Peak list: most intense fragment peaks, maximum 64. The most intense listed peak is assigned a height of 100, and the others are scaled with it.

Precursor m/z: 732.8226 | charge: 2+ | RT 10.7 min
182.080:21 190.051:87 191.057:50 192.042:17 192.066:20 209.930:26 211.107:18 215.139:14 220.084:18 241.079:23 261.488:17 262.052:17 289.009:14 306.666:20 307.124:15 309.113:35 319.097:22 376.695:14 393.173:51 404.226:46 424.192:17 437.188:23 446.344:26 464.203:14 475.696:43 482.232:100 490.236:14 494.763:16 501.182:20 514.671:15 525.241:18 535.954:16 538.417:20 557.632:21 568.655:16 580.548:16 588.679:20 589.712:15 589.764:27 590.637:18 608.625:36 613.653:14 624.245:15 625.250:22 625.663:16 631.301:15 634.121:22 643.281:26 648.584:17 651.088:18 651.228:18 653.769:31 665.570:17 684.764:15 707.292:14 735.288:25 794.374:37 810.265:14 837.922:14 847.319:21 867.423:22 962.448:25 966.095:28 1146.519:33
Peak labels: 794.374 -> y8, 962.448 -> y10, 525.241 -> y11++, 1146.519 -> y12, 190.051 -> b1, 319.097 -> b2, 424.192 -> y9-H2O++
Putative IDs:
#1 (ac)-M(ox)EPSPASGGSETTR | 90%
Modifications: acetylation on the N-terminus and oxidation on M1
Precursor error: +7.4 ppm
Intensity explained: 16%
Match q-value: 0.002

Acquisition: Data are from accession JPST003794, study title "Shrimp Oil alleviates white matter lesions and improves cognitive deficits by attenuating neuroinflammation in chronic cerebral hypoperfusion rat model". Proteins were cut into peptides with trypsin.